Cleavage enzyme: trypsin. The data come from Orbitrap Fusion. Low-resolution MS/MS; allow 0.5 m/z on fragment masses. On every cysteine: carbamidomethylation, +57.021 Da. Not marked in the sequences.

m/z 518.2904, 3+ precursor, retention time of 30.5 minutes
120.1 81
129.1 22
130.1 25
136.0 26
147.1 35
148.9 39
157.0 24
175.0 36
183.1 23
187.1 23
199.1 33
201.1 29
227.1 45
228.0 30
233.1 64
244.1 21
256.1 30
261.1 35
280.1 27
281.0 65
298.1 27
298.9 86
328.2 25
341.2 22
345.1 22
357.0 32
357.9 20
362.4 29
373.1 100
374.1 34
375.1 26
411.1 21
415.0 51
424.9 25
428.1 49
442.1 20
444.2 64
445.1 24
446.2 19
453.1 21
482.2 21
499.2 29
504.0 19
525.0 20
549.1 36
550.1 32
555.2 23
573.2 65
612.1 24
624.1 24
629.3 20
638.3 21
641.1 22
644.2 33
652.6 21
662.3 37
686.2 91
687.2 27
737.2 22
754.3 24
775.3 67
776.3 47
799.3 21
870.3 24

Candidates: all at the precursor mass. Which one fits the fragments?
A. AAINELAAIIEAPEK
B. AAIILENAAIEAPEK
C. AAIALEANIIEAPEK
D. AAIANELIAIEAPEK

A, that is, AAINELAAIIEAPEK. Series b and y, matched ions: 12 for A, 9 for B, 9 for C and 8 for D.

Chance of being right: 99%
Annotation: 147.1 = y1; 373.1 = y3; 187.1 = y3++; 444.2 = y4; 573.2 = y5; 686.2 = y6; 799.3 = y7; 870.3 = y8; 256.1 = b3; 499.2 = b5; 612.1 = b6; 754.3 = b8; 555.2 = y5-H2O or b11++; 374.1 = y3 M+1; 445.1 = y4 M+1; 687.2 = y6 M+1